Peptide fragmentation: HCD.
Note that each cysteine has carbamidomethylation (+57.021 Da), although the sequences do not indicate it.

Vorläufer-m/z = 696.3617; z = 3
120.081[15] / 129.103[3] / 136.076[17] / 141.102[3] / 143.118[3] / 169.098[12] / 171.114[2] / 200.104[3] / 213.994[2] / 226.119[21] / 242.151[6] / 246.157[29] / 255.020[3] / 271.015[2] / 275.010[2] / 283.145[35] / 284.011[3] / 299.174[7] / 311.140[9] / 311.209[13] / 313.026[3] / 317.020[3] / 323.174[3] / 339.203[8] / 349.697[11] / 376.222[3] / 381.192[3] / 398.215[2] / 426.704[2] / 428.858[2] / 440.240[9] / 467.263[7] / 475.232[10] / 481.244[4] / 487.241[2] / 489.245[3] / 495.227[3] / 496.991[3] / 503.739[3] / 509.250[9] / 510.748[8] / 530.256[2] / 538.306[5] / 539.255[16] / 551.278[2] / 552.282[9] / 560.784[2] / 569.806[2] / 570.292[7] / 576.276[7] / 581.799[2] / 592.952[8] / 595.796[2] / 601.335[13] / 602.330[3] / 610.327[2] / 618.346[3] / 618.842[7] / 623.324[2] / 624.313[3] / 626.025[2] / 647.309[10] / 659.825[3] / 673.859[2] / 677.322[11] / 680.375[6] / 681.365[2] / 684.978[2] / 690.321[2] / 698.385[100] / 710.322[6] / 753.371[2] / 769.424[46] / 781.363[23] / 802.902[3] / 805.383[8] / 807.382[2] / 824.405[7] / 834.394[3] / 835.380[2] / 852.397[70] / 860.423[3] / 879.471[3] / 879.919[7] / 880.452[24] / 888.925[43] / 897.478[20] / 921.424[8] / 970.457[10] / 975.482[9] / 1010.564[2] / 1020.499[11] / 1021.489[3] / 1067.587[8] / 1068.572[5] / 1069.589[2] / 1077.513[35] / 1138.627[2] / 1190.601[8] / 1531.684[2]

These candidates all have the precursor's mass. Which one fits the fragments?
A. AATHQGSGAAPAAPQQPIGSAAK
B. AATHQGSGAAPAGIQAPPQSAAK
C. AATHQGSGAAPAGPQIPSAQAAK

B; AATHQGSGAAPAGIQAPPQSAAK. How many b and y ions does each candidate match? 14 for A, 25 for B and 16 for C.

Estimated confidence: confident, 99%
Fragment matches: 129.103 = y1-H2O; 141.102 = internal AP-CO; 143.118 = internal GI-CO; 169.098 = internal AP; 171.114 = internal GI; 200.104 = internal QA; 226.119 = b3-H2O; 242.151 = internal IQ; 299.174 = internal GIQ; 323.174 = internal PPQ; 339.203 = internal PAGI; 349.697 = y7++; 376.222 = y4; 381.192 = b4; 426.704 = b10++; 440.240 = y9-H2O++; 467.263 = internal PAGIQ; 475.232 = b11++; 481.244 = internal PPQSA; 509.250 = b5; 510.748 = b12++; 530.256 = b13-H2O++; 539.255 = b13++; 552.282 = internal PPQSAA; 569.806 = y12++; 595.796 = b14++; 601.335 = y6; 618.346 = y13++; 659.825 = b15++; 680.375 = y7-H2O; 681.365 = y7-NH3; 698.385 = y7; 710.322 = b8; 753.371 = a9; 769.424 = y8; 781.363 = b9; 824.405 = a10; 834.394 = b10-H2O; 835.380 = b10-NH3; 852.397 = b10; 879.471 = y9-H2O; 880.452 = y9-NH3; 897.478 = y9; 1010.564 = y10; 1020.499 = b12; 1067.587 = y11; 1077.513 = b13; 1138.627 = y12; 1190.601 = b14